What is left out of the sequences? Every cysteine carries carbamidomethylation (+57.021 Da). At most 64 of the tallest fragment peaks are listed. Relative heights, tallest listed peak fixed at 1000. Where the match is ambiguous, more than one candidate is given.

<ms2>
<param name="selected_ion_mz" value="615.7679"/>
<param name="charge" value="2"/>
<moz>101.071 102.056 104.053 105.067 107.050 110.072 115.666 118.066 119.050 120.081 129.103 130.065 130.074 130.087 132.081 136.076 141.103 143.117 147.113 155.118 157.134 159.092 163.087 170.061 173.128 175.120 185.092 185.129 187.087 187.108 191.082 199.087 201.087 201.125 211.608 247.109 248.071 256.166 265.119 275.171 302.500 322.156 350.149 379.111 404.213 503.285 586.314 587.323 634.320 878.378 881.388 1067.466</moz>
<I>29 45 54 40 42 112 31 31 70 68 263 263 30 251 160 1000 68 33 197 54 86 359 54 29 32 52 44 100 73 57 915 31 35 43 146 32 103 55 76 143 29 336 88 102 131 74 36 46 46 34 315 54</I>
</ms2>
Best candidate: YWSCMVEGAK
Estimated probability: 0.99
Error: +0.3 ppm
Intensity explained: 55%
Bond coverage: 7 of 9
Species: Cupriavidus necator
Order taken from the database: S3-C4, G8-A9
Peak annotations: 147.113 = y1 | 275.171 = y3 | 404.213 = y4 | 503.285 = y5 | 634.320 = y6 | 881.388 = y8 | 1067.466 = y9 | 350.149 = b2 | 129.103 = y1-H2O | 130.087 = y1-NH3 | 201.125 = y2-NH3 | 322.156 = a2 | 248.071 = internal-SC | 379.111 = internal-SCM | 102.056 = imm. E | 104.053 = imm. M | 136.076 = imm. Y | 159.092 = imm. W

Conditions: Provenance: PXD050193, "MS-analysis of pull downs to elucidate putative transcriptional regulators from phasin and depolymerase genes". The sample was obtained from Cupriavidus necator H16. Sample details: strain: Re2058/pCB113 (derived from H16); material: promoter pull-down eluate from crude protein extract; medium: mineral salts medium with canola oil and urea; treatment: promoter DNA pull-down. Protein digestion was performed with trypsin. Mass spectrometer used: Q Exactive HF. Charge deconvolution was applied to those fragments whose charge was readable.